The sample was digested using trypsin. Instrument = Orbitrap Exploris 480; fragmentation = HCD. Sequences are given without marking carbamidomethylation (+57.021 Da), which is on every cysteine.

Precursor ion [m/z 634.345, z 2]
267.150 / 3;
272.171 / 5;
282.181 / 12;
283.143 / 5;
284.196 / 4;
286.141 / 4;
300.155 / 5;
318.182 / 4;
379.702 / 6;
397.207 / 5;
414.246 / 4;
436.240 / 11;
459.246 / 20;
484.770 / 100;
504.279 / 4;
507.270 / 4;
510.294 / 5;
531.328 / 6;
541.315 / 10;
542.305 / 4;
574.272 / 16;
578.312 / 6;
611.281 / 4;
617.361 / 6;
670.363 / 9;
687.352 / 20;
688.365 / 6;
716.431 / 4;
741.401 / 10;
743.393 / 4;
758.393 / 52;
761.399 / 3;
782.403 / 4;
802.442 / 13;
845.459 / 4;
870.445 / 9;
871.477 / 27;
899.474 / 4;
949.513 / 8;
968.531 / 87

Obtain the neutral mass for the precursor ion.
Neutral mass: 1266.675 Da; formula: (m/z − 1.00728) × 2.

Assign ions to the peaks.
  459.25 y3 +HFR
  574.27 y4 +D
  687.35 y5 +I
  758.39 y6 +A
  379.70 y6^2
  871.48 y7 +L
  436.24 y7^2
  968.53 y8 +P
  484.77 y8^2
  541.32 y9^2 +I
  300.16 b3 +ADI
  397.21 b4 +P
  510.29 b5 +L
  282.18 int PLA

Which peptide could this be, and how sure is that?
ADIPLAIDHFR (99%)

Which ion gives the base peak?
You are looking at y8^2 at m/z 484.770, which corresponds to the last 8 residues (PLAIDHFR), charge 2+.

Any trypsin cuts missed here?
Zero.

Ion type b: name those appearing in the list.
b3, b4 and b5.

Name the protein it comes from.
Aldehyde dehydrogenase (BHS09_25285, A0AAE6G2X8), residues 116 to 126; number of other genes with the same peptide: 1.